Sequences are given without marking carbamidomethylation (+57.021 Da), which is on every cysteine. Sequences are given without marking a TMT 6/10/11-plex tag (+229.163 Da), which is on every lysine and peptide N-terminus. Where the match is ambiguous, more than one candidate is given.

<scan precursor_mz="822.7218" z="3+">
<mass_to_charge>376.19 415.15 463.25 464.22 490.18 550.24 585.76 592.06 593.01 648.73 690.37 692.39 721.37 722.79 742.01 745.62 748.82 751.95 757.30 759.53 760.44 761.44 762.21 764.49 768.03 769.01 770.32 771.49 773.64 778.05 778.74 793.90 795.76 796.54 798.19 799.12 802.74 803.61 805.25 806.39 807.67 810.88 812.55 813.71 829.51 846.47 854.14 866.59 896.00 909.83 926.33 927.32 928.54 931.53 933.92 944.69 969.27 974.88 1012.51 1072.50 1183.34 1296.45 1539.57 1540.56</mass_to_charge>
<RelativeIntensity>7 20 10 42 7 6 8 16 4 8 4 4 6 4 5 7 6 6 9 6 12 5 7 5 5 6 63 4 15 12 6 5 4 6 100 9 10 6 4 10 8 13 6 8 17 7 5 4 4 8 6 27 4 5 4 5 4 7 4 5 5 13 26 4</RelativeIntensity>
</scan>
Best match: EYM[+15.9949]EQQEINEPS[+79.9663]LSSK
Assignment confidence: probable
Next best: EYM[+15.9949]EQQEINEPSLS[+79.9663]SK (unlikely)
Intensity explained: 58%
Backbone bonds with an ion: 8 of 15
Protein: MARVEL domain-containing protein 2 (MARVELD2, Q8N4S9)
Residues whose order the peaks leave open: E1-E4, Q6-E7, N9-E10, P11-L13
Fragment annotation for the first candidate: {"y(1)": 376.19, "y(6)-H3PO4^2+": 415.15, "y(2)": 463.25, "y(6)^2+": 464.22, "y(3)": 550.24, "y(8)^2+": 585.76, "b(7)^2+": 592.06, "b(8)^2+": 648.73, "b(10)^2+": 770.32, "b(4)": 798.19, "b(4) iso1": 799.12, "y(6)-H3PO4": 829.51, "b(13)-H3PO4^2+": 909.83, "b(5)": 926.33, "y(6)": 927.32, "y(8)-H3PO4": 1072.50, "b(7)": 1183.34, "b(8)": 1296.45, "b(10)": 1539.57}

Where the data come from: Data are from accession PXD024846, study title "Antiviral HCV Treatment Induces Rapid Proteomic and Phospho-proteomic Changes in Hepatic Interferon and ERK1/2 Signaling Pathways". This one is from Homo sapiens. Sample conditions: material: liver biopsy; clinical group: chronic hepatitis C virus infection; treatment: before and after direct-acting antiviral therapy mixed in TMT plex. Instrument of acquisition: Orbitrap Fusion. Expect fragment mass errors of up to 0.5 m/z.